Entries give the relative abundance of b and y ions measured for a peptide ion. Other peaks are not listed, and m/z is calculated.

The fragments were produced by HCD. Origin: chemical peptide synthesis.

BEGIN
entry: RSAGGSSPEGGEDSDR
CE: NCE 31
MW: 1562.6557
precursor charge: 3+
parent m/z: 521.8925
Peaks
175.119[0.09] y1
368.149[0.03] y7 2+
377.178[0.13] y3
415.194[0.02] b9 2+
429.220[0.06] b5
481.197[0.80] y9 2+
492.205[0.22] y4
516.253[0.20] b6
524.713[0.02] y10 2+
603.284[1.00] b7
621.247[0.09] y5
678.269[0.20] y6
735.290[0.73] y7
829.380[0.12] b9
864.333[0.29] y8
961.386[0.15] y9
END

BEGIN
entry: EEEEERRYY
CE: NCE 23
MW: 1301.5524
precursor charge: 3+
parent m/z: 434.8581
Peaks
182.081[0.02] y1
259.092[0.03] b2
329.177[0.06] y4 2+
345.145[0.01] y2
388.135[0.01] b3
393.698[0.31] y5 2+
458.220[0.63] y6 2+
479.715[0.01] b7 2+
501.246[0.01] y3
517.178[0.01] b4
522.741[1.00] y7 2+
561.247[0.01] b8 2+
587.262[0.10] y8 2+
END

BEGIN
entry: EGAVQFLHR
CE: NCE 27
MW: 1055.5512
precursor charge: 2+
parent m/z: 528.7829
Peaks
175.119[0.25] y1
187.071[0.13] b2
258.108[0.42] b3
312.178[0.38] y2
350.698[0.11] y5 2+
357.177[0.09] b4
400.232[0.28] y6 2+
425.262[0.33] y3
435.751[0.19] y7 2+
464.262[0.26] y8 2+
485.235[0.02] b5
572.330[0.75] y4
632.304[0.04] b6
700.389[1.00] y5
799.457[0.29] y6
870.494[0.08] y7
882.447[0.07] b8
927.516[0.04] y8
END

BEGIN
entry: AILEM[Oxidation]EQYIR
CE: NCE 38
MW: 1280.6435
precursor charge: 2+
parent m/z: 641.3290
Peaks
175.119[0.67] y1
185.128[1.00] b2
288.203[0.28] y2
298.213[0.14] b3
427.255[0.03] b4
428.205[0.04] y6 2+
451.266[0.44] y3
492.726[0.02] y7 2+
574.291[0.01] b5
579.325[0.54] y4
708.367[0.67] y5
855.403[0.38] y6
984.445[0.33] y7
1097.530[0.20] y8
END

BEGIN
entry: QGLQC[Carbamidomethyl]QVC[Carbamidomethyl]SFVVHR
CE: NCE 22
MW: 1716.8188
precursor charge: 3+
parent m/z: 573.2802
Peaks
175.119[0.08] y1
186.087[0.03] b2
299.171[0.16] b3
312.178[0.10] y2
329.195[0.04] y5 2+
372.711[0.04] y6 2+
411.246[0.16] y3
427.230[0.03] b4
452.727[0.33] y7 2+
502.261[0.20] y8 2+
510.315[0.21] y4
566.290[0.28] y9 2+
587.261[0.07] b5
646.305[1.00] y10 2+
657.383[0.19] y5
710.335[0.33] y11 2+
715.319[0.14] b6
744.415[0.31] y6
766.877[0.11] y12 2+
772.361[0.03] b13 2+
795.387[0.12] y13 2+
814.388[0.13] b7
904.446[0.33] y7
END